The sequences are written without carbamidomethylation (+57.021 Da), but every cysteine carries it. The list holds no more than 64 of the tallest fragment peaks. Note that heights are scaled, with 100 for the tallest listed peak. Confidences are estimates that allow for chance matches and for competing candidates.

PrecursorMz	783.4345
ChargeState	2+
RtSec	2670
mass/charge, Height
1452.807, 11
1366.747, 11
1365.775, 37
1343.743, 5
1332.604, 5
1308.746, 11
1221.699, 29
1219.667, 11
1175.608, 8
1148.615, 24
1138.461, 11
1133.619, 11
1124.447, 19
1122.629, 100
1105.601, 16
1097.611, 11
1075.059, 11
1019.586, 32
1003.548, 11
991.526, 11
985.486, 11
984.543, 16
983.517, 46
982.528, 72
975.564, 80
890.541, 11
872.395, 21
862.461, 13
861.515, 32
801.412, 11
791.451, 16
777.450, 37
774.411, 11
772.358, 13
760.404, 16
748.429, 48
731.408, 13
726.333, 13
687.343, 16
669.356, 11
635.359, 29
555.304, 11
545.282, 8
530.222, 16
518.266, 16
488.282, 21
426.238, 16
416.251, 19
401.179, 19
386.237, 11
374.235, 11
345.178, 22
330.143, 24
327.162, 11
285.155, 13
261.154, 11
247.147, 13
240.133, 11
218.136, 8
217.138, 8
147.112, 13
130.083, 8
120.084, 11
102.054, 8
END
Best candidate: LSGSVFNILFNLNK [firm]
Formula: C73H116N18O20
Explained intensity: 46%
Bond coverage: 13 of 13
Measured neutral mass: 1564.854 Da
Fragment annotation: immonium F = 120.084; y(1) = 147.112; b(3)-18 = 240.133; y(2) = 261.154; b(4)-18 = 327.162; b(4) = 345.178; y(3) = 374.235; b(5)-18 = 426.238; y(4) = 488.282; y(5) = 635.359; b(7)-18 = 687.343; y(6)-17 = 731.408; y(6) = 748.429; b(8)-17 = 801.412; y(7) = 861.515; y(8) = 975.564; y(9)-17 = 1105.601; y(9) = 1122.629; b(11)-17 = 1175.608; y(10) = 1221.699; y(11) = 1308.746; y(12) = 1365.775; y(13) = 1452.807

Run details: The sample was prepared from Actinidia chinensis. The enzyme used for digestion was trypsin. Spectra from TripleTOF 6600.